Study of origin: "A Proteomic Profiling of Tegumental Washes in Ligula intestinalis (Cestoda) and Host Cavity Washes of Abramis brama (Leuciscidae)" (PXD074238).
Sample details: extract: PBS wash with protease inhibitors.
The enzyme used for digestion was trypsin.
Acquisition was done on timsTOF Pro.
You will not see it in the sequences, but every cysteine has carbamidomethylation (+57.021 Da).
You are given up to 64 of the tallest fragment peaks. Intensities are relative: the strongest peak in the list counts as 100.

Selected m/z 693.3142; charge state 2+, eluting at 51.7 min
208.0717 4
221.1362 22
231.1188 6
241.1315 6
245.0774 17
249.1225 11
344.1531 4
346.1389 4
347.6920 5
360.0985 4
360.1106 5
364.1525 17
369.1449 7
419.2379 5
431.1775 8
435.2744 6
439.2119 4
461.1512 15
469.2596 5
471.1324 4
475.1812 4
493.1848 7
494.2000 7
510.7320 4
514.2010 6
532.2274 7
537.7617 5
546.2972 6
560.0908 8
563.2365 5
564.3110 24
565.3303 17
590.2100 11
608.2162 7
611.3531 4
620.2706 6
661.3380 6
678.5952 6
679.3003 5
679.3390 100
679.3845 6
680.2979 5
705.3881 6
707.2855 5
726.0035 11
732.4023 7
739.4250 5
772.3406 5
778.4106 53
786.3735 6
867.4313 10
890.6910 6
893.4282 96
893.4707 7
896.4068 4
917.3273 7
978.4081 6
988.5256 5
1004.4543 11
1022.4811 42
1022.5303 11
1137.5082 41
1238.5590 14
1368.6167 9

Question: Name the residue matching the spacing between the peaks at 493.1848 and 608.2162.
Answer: The match is aspartate (D): gap 115.0314, residue mass 115.0269.

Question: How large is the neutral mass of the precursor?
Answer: (m/z − 1.00728) × 2 = 1384.614 Da.

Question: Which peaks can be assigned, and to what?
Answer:
679.3390 → y5
893.4282 → y7
778.4106 → y6
1022.4811 → y8
1137.5082 → y9
564.3110 → y4
245.0774 → internal-DE
364.1525 → b3
461.1512 → internal-TDED
1238.5590 → y10
590.2100 → b5-H2O
1004.4543 → y8-H2O
249.1225 → b2
493.1848 → b4
608.2162 → b5
435.2744 → y3
661.3380 → y5-H2O
546.2972 → y4-H2O
707.2855 → b6
346.1389 → b3-H2O
475.1812 → b4-H2O

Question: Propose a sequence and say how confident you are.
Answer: FTDEDVDELFR
Probability: 99%